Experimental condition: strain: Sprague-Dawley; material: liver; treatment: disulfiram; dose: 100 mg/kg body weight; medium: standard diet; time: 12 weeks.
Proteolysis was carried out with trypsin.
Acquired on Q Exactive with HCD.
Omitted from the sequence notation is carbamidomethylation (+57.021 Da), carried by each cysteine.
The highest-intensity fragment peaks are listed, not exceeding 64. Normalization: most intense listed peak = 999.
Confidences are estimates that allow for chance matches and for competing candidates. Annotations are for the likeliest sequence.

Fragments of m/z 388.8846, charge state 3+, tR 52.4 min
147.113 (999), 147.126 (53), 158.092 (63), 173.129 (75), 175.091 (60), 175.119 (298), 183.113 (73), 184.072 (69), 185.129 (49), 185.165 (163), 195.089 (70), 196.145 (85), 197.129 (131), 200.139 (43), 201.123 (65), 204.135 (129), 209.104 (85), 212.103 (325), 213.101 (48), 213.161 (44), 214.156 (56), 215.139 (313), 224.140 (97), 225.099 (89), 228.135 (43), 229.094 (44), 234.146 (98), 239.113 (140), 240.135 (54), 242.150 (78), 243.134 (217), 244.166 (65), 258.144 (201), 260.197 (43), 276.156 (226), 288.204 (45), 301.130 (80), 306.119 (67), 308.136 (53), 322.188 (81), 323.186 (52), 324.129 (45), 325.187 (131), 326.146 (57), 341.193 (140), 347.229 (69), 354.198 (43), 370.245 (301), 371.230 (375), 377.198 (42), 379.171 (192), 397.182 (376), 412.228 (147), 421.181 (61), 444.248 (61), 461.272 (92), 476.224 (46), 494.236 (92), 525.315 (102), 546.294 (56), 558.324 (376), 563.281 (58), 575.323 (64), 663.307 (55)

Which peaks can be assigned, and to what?
* 147.113 = y1
* 234.146 = y2
* 347.229 = y3
* 461.272 = y4
* 558.324 = y5
* 239.113 = b2
* 326.146 = b3
* 397.182 = b4
* 494.236 = b5
* 444.248 = y4-NH3
* 308.136 = b3-H2O
* 379.171 = b4-H2O
* 476.224 = b5-H2O
* 325.187 = internal-LPN

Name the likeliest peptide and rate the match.
1. THSAPLPNISK 0.99

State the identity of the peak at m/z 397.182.
The signal at m/z 397.182 is annotated b4: the first 4 residues (THSA), charge 1+.

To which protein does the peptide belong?
Cordon-bleu WH2 repeat protein-like 1 (Cobll1, A0ABK0LX00), residues 993 to 1003.

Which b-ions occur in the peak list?
b2, b3, b4 and b5.